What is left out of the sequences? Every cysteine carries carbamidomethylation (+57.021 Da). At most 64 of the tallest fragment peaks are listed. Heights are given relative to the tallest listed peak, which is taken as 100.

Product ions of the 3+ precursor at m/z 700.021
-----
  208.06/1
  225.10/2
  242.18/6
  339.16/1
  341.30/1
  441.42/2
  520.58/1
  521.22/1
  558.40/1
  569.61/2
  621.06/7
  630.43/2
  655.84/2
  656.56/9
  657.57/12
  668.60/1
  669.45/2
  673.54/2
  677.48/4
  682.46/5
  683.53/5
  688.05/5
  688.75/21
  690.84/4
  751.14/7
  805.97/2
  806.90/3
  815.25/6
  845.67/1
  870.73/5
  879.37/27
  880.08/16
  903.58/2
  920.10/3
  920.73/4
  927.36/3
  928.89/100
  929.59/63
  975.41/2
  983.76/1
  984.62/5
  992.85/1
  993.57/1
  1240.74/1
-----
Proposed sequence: LQVEQFLAEHGSEYQSVK(+6)
Certainty: confident
Modified residues: a heavy SILAC label on K18; Elemental formula: C87[13C]6H142N24O31; Monoisotopic mass: 2097.0474 Da; Precursor neutral mass: 2097.041 Da
Assignments: y11++ at 621.06 | y12++ at 677.48 | y13++ at 751.14 | y14++ at 815.25 | y15++ at 879.37 | y16++ at 928.89 | b2 at 242.18 | b8 at 929.59 | y14-H2O++ at 805.97 | y16-H2O++ at 920.10 | y17-H2O+++ at 656.56

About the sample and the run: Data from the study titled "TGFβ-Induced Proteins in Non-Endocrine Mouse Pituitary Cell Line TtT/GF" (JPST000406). Origin (species): Mus musculus. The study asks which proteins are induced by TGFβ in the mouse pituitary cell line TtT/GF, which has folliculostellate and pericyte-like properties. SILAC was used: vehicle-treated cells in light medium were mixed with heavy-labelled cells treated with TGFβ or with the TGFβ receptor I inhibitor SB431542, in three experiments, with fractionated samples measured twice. Proteolysis was carried out with trypsin. Data acquired on LTQ Orbitrap. Fragment tolerance: 0.5 m/z.